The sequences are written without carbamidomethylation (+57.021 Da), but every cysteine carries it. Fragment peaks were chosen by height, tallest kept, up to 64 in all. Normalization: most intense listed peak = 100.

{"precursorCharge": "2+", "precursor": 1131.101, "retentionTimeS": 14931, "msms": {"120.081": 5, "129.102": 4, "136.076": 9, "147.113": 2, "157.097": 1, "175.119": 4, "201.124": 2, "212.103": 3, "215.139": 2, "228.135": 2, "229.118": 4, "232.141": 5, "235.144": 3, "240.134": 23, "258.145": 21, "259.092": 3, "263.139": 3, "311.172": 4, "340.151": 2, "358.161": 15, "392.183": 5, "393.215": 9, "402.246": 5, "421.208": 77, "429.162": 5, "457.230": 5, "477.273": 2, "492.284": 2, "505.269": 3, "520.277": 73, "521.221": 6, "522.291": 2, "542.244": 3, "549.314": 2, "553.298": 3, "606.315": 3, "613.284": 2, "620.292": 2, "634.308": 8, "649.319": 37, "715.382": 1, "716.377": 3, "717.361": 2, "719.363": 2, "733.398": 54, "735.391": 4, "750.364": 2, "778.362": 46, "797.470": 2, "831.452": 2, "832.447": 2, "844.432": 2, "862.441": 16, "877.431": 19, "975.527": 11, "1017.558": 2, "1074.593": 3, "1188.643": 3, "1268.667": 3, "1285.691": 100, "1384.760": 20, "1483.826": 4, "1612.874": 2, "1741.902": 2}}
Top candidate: [+43.0058]-TLYVEEVVPNVIEPSFGLGR, probability 0.99
Mods: carbamylation on the N-terminus | Chemical formula: C103H161N25O32 | Monoisotopic mass: 2260.1739 Da | Bond coverage: 16 of 19 | From protein: Glycine--tRNA ligase (GARS1, P41250) | Position in protein: 564-583 | Observed mass: 2260.187 Da | Residues the ladder does not order: T1-L2, P14-S15, G17-L18
Peak assignments: imm(F) 120.08; imm(Y) 136.08; y1 175.12; int. VE-CO 201.12; int. PN 212.10; int. GLG 228.14; int. VE 229.12; y2 232.14; int. YV-CO 235.14; b2-H2O 240.13; b2 258.15; int. EE 259.09; int. YV 263.14; int. VPN 311.17; int. VEE-H2O 340.15; int. VEE 358.16; int. YVE 392.18; a3 393.22; y4 402.25; b3 421.21; int. VEEV 457.23; a4 492.28; int. LYVE 505.27; b4 520.28; int. YVEE 521.22; y5 549.31; int. PNVIE 553.30; b5 649.32; y7-NH3 716.38; y7 733.40; a6 750.36; b6 778.36; y8-H2O 844.43; y8 862.44; b7 877.43; y9 975.53; y10 1074.59; y11 1188.64; y12 1285.69; y13 1384.76; y14 1483.83; y15 1612.87; y16 1741.90

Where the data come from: The origin of the sample is Homo sapiens. Sample details: material: cell line; strain: SNU119. Proteins were digested with trypsin. Fragmentation used: HCD.